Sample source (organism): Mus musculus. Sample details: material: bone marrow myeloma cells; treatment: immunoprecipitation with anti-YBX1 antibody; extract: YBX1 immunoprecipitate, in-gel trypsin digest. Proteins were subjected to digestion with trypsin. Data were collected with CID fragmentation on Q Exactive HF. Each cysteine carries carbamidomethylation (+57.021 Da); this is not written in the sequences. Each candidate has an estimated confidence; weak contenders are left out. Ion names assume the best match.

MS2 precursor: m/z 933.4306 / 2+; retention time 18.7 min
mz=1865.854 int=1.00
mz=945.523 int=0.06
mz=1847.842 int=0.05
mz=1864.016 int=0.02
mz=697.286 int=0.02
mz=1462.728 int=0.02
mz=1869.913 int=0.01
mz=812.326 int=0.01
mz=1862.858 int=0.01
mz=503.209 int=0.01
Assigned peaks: 1865.854 -> precursor, 697.286 -> b7, 1462.728 -> y13, 812.326 -> b8, 503.209 -> b5
Match: SSNDVGHDEYSTQSLVK (prob. 0.90)
Calculated mass: 1864.8439 Da | Precursor mass error: +1.5 ppm | Explained intensity: 87% | Bonds covered: 4 of 16 | Taxon: Mus musculus | Measured neutral mass: 1864.847 Da | Specificity: one end was not made by the enzyme | Residues the ladder does not order: S1-D4, G6-H7, E9-K17